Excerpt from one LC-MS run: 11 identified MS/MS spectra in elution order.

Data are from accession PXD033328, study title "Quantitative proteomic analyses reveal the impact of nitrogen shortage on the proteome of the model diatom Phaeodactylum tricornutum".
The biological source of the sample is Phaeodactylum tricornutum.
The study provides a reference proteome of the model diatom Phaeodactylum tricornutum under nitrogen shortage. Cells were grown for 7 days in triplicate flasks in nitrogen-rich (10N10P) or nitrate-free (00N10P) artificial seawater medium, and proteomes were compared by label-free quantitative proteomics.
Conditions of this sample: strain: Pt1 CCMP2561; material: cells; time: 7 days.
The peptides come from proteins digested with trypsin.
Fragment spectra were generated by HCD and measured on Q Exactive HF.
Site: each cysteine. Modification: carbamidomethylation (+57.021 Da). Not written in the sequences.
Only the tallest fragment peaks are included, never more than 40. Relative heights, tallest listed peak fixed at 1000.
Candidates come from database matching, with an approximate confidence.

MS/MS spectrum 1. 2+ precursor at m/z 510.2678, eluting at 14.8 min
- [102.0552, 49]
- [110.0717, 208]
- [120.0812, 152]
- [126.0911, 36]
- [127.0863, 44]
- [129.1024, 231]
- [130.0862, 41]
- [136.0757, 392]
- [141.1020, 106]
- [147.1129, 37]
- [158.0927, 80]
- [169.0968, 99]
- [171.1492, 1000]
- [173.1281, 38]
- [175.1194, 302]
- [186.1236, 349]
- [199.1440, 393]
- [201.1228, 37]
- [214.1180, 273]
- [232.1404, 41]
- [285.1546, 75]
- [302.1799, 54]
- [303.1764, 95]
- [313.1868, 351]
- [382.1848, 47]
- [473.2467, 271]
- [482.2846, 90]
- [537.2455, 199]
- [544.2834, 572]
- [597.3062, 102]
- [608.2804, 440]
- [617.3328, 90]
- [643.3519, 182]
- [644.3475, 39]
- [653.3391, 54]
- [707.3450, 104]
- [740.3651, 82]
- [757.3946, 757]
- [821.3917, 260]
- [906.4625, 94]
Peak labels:
| m/z | ion |
|---|---|
| 175.1194 | y(1) +R |
| 232.1404 | y(2) +G |
| 303.1764 | y(3) +A |
| 537.2455 | y(5) +SM[+15.9949] |
| 608.2804 | y(6) +A |
| 707.3450 | y(7) +V |
| 821.3917 | y(8) +N |
| 199.1440 | b(2) +VV |
| 313.1868 | b(3) +N |
| 158.0927 | y(1)-NH3 |
| 473.2467 | y(5)-CH4SO |
| 544.2834 | y(6)-CH4SO |
| 643.3519 | y(7)-CH4SO |
| 757.3946 | y(8)-CH4SO |
| 171.1492 | a(2) |
| 186.1236 | internal-VN-CO |
| 214.1180 | internal-VN |
| 285.1546 | internal-NVA |
Candidate peptides:
#1 VVNVASM[+15.9949]AGR, probability 0.99
Molecular formula: C41H74N14O14S
Calculated mass: 1018.5230 Da
Mass error: -1.9 ppm
Bond coverage: 7 of 9
Species: Phaeodactylum tricornutum

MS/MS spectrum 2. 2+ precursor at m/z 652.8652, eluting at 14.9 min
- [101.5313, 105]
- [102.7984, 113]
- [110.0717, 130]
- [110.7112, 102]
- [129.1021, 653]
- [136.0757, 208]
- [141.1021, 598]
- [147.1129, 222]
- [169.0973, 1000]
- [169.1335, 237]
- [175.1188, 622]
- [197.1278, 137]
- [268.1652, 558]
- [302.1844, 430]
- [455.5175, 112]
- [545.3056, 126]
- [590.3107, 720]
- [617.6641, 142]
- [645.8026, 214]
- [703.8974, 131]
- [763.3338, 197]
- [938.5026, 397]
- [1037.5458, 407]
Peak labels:
| m/z | ion |
|---|---|
| 147.1129 | y(1) +K |
| 590.3107 | y(6) |
| 938.5026 | y(9) +GYK |
| 1037.5458 | y(10) +V |
| 169.0973 | b(2) +AP |
| 268.1652 | b(3) +V |
| 129.1021 | y(1)-H2O |
| 141.1021 | a(2) |
| 169.1335 | internal-PV-CO |
| 197.1278 | internal-PV |
| 136.0757 | immonium Y |
Candidate peptides:
#1 APVVGYKPSSATK, probability 0.90
Molecular formula: C59H97N15O18
Calculated mass: 1303.7136 Da
Mass error: +1.7 ppm
Bond coverage: 5 of 12
Species: Phaeodactylum tricornutum

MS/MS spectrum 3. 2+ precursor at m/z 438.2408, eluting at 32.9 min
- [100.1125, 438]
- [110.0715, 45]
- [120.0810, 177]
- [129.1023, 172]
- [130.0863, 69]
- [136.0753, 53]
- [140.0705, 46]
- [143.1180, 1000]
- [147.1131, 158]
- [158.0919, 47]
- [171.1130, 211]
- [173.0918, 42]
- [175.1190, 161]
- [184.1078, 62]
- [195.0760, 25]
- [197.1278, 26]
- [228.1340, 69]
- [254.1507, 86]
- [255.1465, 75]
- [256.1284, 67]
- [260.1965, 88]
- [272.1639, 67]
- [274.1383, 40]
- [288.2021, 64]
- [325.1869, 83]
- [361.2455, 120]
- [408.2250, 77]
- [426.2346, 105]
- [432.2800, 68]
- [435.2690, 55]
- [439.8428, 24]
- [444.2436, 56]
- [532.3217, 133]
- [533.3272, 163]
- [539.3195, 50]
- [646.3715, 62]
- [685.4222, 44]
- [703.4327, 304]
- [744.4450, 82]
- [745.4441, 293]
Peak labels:
| m/z | ion |
|---|---|
| 175.1190 | y(1) +R |
| 288.2021 | y(2) +L |
| 435.2690 | y(3) +F |
| 532.3217 | y(4) +P |
| 646.3715 | y(5) +N |
| 158.0919 | y(1)-NH3 |
| 120.0810 | immonium F |
Candidate peptides:
#1 QTNPFLR, probability 0.90
Molecular formula: C39H62N12O11
Calculated mass: 874.4661 Da
Mass error: +1.1 ppm
Bond coverage: 5 of 6
Species: Phaeodactylum tricornutum

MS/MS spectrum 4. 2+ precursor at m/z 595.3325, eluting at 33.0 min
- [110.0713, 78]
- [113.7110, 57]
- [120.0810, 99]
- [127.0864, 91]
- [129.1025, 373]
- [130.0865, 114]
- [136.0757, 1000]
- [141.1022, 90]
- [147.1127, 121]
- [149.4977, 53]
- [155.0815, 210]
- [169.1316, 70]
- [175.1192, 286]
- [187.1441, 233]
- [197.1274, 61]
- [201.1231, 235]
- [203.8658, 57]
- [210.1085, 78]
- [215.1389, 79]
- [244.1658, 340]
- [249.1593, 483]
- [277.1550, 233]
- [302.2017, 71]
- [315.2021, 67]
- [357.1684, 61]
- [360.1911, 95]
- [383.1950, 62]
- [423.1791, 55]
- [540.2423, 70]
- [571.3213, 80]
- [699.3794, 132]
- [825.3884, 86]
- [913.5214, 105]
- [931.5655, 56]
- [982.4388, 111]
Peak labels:
| m/z | ion |
|---|---|
| 147.1127 | y(1) +K |
| 244.1658 | y(2) +P |
| 315.2021 | y(3) +A |
| 571.3213 | y(6) +AAN |
| 699.3794 | y(7) +Q |
| 277.1550 | b(2) +YL |
| 129.1025 | y(1)-H2O |
| 130.0865 | y(1)-NH3 |
| 360.1911 | b(3)-H2O |
| 249.1593 | a(2) |
| 187.1441 | internal-LT-CO |
| 197.1274 | internal-LT-H2O |
| 215.1389 | internal-LT |
| 136.0757 | immonium Y |
Candidate peptides:
#1 YLTIQAANAPK, probability 0.99
Molecular formula: C54H88N14O16
Calculated mass: 1188.6503 Da
Mass error: +0.1 ppm
Bond coverage: 6 of 10
Species: Phaeodactylum tricornutum

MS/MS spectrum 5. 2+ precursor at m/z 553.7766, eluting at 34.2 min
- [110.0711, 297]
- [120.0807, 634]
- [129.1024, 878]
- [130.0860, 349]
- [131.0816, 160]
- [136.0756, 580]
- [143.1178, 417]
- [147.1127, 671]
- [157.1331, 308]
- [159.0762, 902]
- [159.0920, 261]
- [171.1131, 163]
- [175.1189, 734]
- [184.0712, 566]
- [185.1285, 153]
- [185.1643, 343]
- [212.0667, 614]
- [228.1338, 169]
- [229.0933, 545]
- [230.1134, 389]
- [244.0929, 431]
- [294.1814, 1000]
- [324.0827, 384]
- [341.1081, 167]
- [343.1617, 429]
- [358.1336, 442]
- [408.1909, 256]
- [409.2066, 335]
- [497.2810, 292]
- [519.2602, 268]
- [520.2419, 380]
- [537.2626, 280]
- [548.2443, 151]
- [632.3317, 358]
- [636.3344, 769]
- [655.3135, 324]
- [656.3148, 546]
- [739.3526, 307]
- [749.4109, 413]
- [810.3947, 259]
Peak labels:
| m/z | ion |
|---|---|
| 147.1127 | y(1) +K |
| 294.1814 | y(2) +F |
| 409.2066 | y(3) +D |
| 537.2626 | y(4) +Q |
| 636.3344 | y(5) +V |
| 749.4109 | y(6) +I |
| 229.0933 | b(2) +NN |
| 358.1336 | b(3) +E |
| 129.1024 | y(1)-H2O |
| 130.0860 | y(1)-NH3 |
| 519.2602 | y(4)-H2O |
| 520.2419 | y(4)-NH3 |
| 212.0667 | b(2)-NH3 |
| 341.1081 | b(3)-NH3 |
| 228.1338 | internal-VQ |
| 244.0929 | internal-NE |
| 343.1617 | internal-VQD |
| 120.0807 | immonium F |
Candidate peptides:
#1 NNEIVQDFK, probability 0.99
Molecular formula: C48H75N13O17
Calculated mass: 1105.5404 Da
Mass error: -1.6 ppm
Bond coverage: 7 of 8
Species: Phaeodactylum tricornutum

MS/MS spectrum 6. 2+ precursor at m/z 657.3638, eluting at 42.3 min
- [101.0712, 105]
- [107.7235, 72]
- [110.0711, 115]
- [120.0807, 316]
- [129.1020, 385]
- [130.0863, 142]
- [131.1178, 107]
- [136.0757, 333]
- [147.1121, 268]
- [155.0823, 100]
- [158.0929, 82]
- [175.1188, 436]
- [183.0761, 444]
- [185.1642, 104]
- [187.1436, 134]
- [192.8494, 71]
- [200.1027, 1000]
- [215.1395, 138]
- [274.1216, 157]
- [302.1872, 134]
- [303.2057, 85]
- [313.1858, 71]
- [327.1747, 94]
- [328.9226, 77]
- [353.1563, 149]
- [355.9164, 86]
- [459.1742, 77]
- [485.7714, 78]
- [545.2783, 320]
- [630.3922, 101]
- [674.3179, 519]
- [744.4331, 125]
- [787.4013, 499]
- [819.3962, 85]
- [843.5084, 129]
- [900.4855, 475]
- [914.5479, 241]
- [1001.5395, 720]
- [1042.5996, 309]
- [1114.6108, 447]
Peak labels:
| m/z | ion |
|---|---|
| 175.1188 | y(1) +R |
| 545.2783 | y(4) +QQN |
| 674.3179 | y(5) +E |
| 787.4013 | y(6) +L |
| 900.4855 | y(7) +L |
| 1001.5395 | y(8) +T |
| 1114.6108 | y(9) +L |
| 200.1027 | b(2) +AQ |
| 313.1858 | b(3) +L |
| 158.0929 | y(1)-NH3 |
| 183.0761 | b(2)-NH3 |
| 187.1436 | internal-LT-CO |
| 215.1395 | internal-LT |
| 101.0712 | immonium Q |
Candidate peptides:
#1 AQLTLLEQQNR, probability 0.99
Molecular formula: C55H96N18O19
Calculated mass: 1312.7099 Da
Mass error: +2.4 ppm
Bond coverage: 7 of 10
Species: Phaeodactylum tricornutum

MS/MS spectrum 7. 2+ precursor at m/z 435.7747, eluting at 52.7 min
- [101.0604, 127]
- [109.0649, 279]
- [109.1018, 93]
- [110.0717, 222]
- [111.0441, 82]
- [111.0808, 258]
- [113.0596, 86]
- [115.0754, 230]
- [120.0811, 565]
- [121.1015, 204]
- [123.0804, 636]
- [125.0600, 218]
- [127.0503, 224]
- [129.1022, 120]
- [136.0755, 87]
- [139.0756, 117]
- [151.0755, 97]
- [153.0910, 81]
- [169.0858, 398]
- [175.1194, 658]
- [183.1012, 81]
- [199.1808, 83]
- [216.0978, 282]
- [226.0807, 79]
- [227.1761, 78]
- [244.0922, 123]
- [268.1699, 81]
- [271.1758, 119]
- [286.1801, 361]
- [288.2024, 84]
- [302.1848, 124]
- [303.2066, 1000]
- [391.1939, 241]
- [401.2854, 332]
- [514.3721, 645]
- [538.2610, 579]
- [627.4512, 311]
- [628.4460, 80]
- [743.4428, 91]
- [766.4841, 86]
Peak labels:
| m/z | ion |
|---|---|
| 175.1194 | y(1) +R |
| 288.2024 | y(2) +L |
| 401.2854 | y(3) +I |
| 514.3721 | y(4) +L |
| 627.4512 | y(5) +I |
| 244.0922 | b(2) +NE |
| 271.1758 | y(2)-NH3 |
| 226.0807 | b(2)-H2O |
| 216.0978 | a(2) |
Candidate peptides:
#1 NEILILR, probability 0.99
Molecular formula: C39H71N11O11
Calculated mass: 869.5335 Da
Mass error: +1.6 ppm
Bond coverage: 5 of 6
Species: Phaeodactylum tricornutum

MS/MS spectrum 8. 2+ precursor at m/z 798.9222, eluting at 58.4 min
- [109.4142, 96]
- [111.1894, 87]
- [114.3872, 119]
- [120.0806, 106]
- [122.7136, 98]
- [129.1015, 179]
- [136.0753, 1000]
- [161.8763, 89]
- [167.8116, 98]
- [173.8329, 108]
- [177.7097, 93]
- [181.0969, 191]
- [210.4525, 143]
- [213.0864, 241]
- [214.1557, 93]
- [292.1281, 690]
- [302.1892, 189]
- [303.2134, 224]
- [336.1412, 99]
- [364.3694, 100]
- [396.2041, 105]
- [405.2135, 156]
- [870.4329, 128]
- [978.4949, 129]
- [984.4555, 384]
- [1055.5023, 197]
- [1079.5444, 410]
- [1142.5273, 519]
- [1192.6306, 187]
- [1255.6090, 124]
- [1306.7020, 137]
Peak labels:
| m/z | ion |
|---|---|
| 303.2134 | y(2) +RK |
| 978.4949 | y(9) |
| 1079.5444 | y(10) +T |
| 1192.6306 | y(11) +L |
| 292.1281 | b(2) +YQ |
| 405.2135 | b(3) +L |
| 129.1015 | y(1)-H2O |
| 120.0806 | immonium F |
| 136.0753 | immonium Y |
Candidate peptides:
#1 YQLLTGAGFEVDRK, probability 0.90
Molecular formula: C72H113N19O22
Calculated mass: 1595.8308 Da
Mass error: -0.6 ppm
Bond coverage: 5 of 13
Species: Phaeodactylum tricornutum

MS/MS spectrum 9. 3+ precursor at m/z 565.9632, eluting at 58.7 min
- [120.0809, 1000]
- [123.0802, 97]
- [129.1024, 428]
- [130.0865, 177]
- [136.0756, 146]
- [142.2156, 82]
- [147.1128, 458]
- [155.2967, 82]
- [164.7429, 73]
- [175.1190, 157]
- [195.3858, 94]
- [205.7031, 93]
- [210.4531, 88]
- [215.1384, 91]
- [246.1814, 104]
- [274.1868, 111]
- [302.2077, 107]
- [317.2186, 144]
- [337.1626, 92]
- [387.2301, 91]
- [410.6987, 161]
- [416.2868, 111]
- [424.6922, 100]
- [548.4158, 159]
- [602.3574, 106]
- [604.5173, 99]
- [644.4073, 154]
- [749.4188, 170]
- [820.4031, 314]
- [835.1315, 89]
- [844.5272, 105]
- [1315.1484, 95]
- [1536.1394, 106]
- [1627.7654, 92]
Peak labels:
| m/z | ion |
|---|---|
| 147.1128 | y(1) +K |
| 317.2186 | y(3) +GL |
| 416.2868 | y(4) +V |
| 749.4188 | y(7) +FGE |
| 129.1024 | y(1)-H2O |
| 130.0865 | y(1)-NH3 |
| 120.0809 | immonium F |
Candidate peptides:
#1 KERDDGFVFGEVGLK, probability 0.90
Molecular formula: C76H118N20O24
Calculated mass: 1694.8628 Da
Mass error: +2.9 ppm
Bond coverage: 4 of 14
Species: Phaeodactylum tricornutum

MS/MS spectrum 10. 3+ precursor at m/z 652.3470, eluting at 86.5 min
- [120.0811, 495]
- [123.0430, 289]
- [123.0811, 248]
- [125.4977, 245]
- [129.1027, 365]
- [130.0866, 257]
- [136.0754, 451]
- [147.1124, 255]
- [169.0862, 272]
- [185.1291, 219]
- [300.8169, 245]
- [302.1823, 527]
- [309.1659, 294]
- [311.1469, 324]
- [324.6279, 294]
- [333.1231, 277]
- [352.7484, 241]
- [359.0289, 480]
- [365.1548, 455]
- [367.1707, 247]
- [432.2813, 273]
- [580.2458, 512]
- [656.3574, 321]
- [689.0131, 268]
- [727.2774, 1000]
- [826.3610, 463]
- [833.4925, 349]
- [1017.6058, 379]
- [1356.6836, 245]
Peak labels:
| m/z | ion |
|---|---|
| 147.1124 | y(1) +K |
| 432.2813 | y(4) +ALT |
| 580.2458 | b(6) |
| 727.2774 | b(7) +M[+15.9949] |
| 129.1027 | y(1)-H2O |
| 130.0866 | y(1)-NH3 |
| 333.1231 | internal-NAM[+15.9949] |
Candidate peptides:
#1 AHEGNAM[+15.9949]VIAATDLLALTK, probability 0.90
Molecular formula: C84H143N23O28S
Calculated mass: 1954.0194 Da
Mass error: -0.1 ppm
Bond coverage: 4 of 18
Species: Phaeodactylum tricornutum

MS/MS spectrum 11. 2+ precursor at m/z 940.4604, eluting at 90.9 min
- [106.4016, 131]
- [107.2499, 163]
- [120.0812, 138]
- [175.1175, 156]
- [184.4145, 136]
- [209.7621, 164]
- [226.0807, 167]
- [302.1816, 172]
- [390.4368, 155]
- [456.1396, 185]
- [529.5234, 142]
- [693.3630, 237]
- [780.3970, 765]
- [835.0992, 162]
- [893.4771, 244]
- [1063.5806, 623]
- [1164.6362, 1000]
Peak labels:
| m/z | ion |
|---|---|
| 175.1175 | y(1) +R |
| 693.3630 | y(6) |
| 780.3970 | y(7) +S |
| 893.4771 | y(8) +I |
| 1063.5806 | y(10) +GL |
| 1164.6362 | y(11) +T |
| 226.0807 | b(2)-NH3 |
| 120.0812 | immonium F |
Candidate peptides:
#1 QNDDGSVTGLISGSLNFR, probability 0.90
Molecular formula: C78H126N24O30
Calculated mass: 1878.9072 Da
Mass error: -0.5 ppm
Bond coverage: 6 of 17
Species: Phaeodactylum tricornutum